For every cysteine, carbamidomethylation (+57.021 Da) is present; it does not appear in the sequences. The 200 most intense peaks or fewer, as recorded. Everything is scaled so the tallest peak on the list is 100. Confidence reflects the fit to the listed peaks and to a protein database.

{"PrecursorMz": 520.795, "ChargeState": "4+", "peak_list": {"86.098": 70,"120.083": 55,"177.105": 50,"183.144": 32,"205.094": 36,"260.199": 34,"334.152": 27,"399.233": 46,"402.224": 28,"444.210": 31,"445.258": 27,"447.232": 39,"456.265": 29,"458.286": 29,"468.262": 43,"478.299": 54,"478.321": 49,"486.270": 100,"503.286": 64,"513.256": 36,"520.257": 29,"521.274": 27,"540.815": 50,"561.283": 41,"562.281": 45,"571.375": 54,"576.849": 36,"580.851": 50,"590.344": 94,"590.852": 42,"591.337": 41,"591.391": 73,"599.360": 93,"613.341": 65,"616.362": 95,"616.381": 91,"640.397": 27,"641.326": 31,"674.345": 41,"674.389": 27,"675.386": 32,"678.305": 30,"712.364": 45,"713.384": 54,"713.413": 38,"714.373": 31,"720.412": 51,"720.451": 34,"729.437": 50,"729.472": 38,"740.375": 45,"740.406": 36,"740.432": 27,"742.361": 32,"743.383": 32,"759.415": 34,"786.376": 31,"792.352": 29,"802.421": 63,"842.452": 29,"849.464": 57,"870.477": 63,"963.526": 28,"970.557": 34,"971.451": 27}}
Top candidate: RLDIDEKPLVVQLNWNK
Probability: 0.99
Also possible: -
Modified residues: none
Monoisotopic mass: 2079.1477 Da
Bond coverage: 8 of 16
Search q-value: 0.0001
From protein: Afadin (AFDN, P55196)
Residues whose order the peaks leave open: R1-D5, P8-L9, Q12-L13, W15-K17
Labelled peaks: 86.098 is imm(L/I); 447.232 is y3; 540.815 is b9++; 561.283 is y4; 590.344 is b10++; 613.341 is b5; 742.361 is b6; 802.421 is y6; 870.477 is b7

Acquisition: Origin (species): Homo sapiens. Experimental condition: strain: 585A1 induced pluripotent stem cell line; material: cells. Digestion protease: trypsin. Recorded on TripleTOF 5600.